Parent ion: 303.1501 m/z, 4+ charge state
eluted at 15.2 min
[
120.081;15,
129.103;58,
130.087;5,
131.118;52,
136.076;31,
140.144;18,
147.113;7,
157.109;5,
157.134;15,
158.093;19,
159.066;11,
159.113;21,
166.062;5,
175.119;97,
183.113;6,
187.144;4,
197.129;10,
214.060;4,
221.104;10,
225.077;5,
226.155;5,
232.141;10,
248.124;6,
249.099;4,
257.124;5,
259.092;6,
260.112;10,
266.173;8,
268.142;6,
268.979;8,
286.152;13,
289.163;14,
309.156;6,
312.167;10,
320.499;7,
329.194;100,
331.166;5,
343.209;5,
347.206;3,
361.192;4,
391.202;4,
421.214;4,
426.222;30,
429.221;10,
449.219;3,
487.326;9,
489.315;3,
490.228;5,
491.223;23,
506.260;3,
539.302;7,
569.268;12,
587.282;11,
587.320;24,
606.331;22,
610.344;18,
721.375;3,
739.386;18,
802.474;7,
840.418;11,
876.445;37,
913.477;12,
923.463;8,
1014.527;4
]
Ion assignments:
m/z 175.119: y1 +R
m/z 289.163: y2 +N
m/z 426.222: y3 +H
m/z 539.302: y4 +L
m/z 610.344: y5 +A
m/z 739.386: y6 +E
m/z 876.445: y7 +H
m/z 157.109: y1-H2O
m/z 158.093: y1-NH3
m/z 721.375: y6-H2O
m/z 361.192: y6-H2O 2+
m/z 159.113: a2
Best candidate: SVM(ox)HEALHNR
Probability: 99%
Also possible: none
Modified residues: oxidation on M3 | Molecular formula: C49H80N18O16S | Calculated monoisotopic mass: 1208.5720 Da | Precursor error: -0.6 ppm | Explained intensity: 30% | Protein's organism: Homo sapiens | Order taken from the database: S1-M3

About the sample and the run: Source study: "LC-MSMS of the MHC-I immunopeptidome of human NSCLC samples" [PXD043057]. The material is from Homo sapiens. Sample conditions: material: lung tumor tissue; clinical group: non-small cell lung carcinoma; extract: MHC class I immunoprecipitation (W6/32), eluted peptides. Enzyme field: none; sample not digested. The instrument used was orbitrap.